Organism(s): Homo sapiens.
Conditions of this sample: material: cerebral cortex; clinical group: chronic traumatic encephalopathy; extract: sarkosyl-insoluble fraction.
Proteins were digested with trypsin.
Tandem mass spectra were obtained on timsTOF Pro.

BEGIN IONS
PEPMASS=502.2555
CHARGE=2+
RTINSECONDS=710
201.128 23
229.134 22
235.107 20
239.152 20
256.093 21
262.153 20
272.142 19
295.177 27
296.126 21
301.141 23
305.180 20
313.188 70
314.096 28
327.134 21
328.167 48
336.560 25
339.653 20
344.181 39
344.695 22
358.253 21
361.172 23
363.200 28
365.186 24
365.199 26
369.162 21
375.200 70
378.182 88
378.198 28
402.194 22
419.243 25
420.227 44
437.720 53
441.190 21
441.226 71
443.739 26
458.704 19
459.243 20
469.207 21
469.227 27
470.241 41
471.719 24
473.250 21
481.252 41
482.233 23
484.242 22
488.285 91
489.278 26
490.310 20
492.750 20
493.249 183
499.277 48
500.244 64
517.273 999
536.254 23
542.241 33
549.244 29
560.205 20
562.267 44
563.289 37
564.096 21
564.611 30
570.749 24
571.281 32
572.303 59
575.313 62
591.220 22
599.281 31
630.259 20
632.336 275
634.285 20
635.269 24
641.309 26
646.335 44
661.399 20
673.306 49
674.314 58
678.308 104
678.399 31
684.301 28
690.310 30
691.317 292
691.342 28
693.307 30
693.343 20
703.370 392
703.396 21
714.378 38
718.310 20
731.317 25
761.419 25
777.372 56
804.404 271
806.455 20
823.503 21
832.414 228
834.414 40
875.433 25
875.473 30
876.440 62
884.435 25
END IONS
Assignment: QALC[Propionamide]PGSTR
Chance of being right: 0.99
Calculated mass: 1002.4917 Da | Precursor mass error: +4.8 ppm | Bond coverage: 5 of 8 | Organism: Homo sapiens | Observed mass: 1002.496 Da
Identified fragments: 363.200 (y(3)); 517.273 (y(5)); 691.317 (y(6)); 804.404 (y(7)); 875.433 (y(8)); 313.188 (b(3)); 641.309 (b(6)); 500.244 (y(5)-NH3); 673.306 (y(6)-H2O); 295.177 (b(3)-H2O); 469.227 (b(4)-H2O); 493.249 (p-H2O²⁺)
Likely also present: ATEAGSLEAR (2+), giving 375.200 (y(3)); 488.285 (y(4)); 575.313 (y(5)); 632.336 (y(6)); 703.370 (y(7)); 832.414 (y(8))